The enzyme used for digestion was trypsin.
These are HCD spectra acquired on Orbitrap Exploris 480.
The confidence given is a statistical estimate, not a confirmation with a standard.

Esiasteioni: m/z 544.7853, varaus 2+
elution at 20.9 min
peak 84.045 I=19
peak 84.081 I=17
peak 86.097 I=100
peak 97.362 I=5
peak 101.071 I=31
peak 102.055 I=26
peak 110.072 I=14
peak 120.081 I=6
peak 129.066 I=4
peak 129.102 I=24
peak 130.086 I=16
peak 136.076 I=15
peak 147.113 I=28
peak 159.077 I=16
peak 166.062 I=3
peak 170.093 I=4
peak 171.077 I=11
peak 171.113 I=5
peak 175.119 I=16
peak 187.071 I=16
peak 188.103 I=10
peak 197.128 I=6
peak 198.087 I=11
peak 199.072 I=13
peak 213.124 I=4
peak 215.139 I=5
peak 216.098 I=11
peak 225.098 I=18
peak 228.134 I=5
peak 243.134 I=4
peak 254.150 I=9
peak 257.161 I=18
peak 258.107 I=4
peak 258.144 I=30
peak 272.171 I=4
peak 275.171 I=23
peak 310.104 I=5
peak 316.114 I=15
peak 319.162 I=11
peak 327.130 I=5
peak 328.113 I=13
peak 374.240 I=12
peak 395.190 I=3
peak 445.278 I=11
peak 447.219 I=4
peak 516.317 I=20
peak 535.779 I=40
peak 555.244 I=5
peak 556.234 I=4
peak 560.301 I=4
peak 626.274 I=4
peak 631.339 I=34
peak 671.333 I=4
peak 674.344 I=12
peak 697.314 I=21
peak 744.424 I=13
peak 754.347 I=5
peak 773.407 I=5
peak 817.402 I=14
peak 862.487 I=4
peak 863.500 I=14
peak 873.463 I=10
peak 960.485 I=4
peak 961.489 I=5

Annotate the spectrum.
m/z 147.11: y1
m/z 275.17: y2
m/z 374.24: y3
m/z 445.28: y4
m/z 516.32: y5
m/z 631.34: y6
m/z 744.42: y7
m/z 873.46: y8
m/z 216.10: b2
m/z 129.10: y1-H2O
m/z 130.09: y1-NH3
m/z 257.16: y2-H2O
m/z 258.14: y2-NH3
m/z 198.09: b2-H2O
m/z 199.07: b2-NH3
m/z 327.13: b3-H2O
m/z 328.11: b3-NH3
m/z 555.24: b5-H2O
m/z 626.27: b6-H2O
m/z 697.31: b7-H2O
m/z 101.07: a1
m/z 188.10: a2
m/z 535.78: p-H2O 2+
m/z 159.08: int(DA-CO)
m/z 171.11: int(AV)
m/z 187.07: int(DA)
m/z 215.14: int(EL-CO)
m/z 228.13: int(VQ)
m/z 243.13: int(EL)
m/z 258.11: int(DAA)
m/z 84.05: immonium E-H2O
m/z 84.08: immonium K-NH3
m/z 86.10: immonium L/I
m/z 102.06: immonium E

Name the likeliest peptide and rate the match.
- QSELDAAVQK (0.90)

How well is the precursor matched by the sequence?
The deviation from the calculated m/z of 544.7828 is +4.7 ppm.

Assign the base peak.
The signal at m/z 86.097 corresponds to immonium L/I, namely the immonium ion of leucine or isoleucine.

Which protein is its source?
DUF1013 domain-containing protein (Pden_2258, A1B4A6), residues 160 to 169.